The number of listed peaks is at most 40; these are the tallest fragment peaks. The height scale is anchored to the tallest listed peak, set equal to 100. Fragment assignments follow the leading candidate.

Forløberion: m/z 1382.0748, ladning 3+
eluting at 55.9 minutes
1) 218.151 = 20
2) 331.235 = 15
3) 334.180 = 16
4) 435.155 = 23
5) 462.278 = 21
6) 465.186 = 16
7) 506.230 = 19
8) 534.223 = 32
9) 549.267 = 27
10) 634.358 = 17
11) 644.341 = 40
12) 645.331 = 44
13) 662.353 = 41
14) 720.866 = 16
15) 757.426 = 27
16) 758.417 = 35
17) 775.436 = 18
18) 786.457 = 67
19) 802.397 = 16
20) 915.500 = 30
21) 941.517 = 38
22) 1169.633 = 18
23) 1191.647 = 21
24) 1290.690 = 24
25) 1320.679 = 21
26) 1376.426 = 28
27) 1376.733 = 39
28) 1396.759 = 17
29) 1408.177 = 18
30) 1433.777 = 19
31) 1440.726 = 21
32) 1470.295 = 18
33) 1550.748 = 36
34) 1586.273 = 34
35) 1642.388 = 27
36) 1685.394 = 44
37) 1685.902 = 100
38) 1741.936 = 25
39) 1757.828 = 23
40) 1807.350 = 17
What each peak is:
  218.151 y2
  331.235 y3
  462.278 y4
  786.457 y7
  915.500 y8
  1191.647 y10
  1320.679 y11
  1433.777 y12
  941.517 y16++
  1396.759 y24++
  1470.295 y25++
  1685.394 y29++
  1741.936 y30++
  334.180 b3
  549.267 b5
  662.353 b6
  775.436 b7
  644.341 b6-H2O
  645.331 b6-NH3
  757.426 b7-H2O
  758.417 b7-NH3
  1290.690 b23-H2O++
  634.358 a6
  1685.902 y29++ isotope
Proposed peptides: {"GYLNTLISTELFNVLEKNNVPTHLIEYIEPNIMIAK": 0.90}
Monoisotopic mass: 4143.1966 Da | Matched intensity: 66% | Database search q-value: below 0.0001 | Source protein: Phosphoribosylaminoimidazole-succinocarboxamide synthase (purC, Q6LZT3) | Position in protein: 56-91

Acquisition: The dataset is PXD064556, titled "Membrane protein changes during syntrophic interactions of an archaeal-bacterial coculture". The study covers Nitratidesulfovibrio vulgaris str. Hildenborough and Methanococcus maripaludis S2. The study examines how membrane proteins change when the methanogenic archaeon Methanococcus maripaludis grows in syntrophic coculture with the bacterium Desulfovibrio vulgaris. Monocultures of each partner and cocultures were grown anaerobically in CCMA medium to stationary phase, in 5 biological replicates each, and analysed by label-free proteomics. Experimental condition: treatment: monoculture; material: whole cells; medium: CCMA medium, anaerobic, 37 °C; time: stationary phase. The proteins had been digested by trypsin. The mass spectrometer used was Orbitrap Exploris 480, with HCD as the fragmentation method.